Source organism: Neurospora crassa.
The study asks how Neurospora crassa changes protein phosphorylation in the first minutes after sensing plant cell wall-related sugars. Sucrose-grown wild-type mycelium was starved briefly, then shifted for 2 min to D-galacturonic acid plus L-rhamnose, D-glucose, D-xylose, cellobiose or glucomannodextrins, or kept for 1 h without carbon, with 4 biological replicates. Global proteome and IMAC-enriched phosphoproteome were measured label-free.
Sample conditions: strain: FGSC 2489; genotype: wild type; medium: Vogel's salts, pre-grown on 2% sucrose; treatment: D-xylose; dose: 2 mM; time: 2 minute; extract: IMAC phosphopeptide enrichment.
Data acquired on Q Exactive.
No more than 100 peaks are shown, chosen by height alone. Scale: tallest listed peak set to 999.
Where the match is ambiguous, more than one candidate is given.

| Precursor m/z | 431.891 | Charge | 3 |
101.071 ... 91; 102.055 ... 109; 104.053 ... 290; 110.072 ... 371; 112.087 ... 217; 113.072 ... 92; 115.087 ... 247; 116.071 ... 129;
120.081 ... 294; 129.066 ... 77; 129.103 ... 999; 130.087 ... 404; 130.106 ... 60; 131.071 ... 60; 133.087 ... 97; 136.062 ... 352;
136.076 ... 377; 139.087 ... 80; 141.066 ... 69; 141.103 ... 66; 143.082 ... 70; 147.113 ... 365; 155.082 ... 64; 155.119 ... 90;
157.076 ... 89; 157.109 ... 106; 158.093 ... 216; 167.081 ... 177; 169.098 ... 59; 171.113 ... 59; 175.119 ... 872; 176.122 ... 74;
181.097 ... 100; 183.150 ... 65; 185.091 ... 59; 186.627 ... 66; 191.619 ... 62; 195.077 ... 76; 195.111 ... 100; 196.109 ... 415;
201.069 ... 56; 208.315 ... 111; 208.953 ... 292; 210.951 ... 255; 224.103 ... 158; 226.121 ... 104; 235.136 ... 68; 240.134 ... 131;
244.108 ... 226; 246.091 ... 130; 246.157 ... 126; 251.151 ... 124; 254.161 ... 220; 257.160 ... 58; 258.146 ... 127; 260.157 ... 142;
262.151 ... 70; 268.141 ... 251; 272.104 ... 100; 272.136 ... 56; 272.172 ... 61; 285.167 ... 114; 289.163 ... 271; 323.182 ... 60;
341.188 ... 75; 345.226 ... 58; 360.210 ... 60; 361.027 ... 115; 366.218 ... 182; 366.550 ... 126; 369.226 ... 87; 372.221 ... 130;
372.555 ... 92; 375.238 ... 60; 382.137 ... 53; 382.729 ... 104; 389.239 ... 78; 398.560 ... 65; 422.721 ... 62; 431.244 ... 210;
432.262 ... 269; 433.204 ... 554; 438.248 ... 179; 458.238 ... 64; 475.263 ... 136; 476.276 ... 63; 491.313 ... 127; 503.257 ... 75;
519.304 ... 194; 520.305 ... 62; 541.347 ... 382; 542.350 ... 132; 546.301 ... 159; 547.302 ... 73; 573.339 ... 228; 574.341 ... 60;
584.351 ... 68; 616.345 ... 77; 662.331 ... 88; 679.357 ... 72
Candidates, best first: unknown
Neutral mass: 1292.651 Da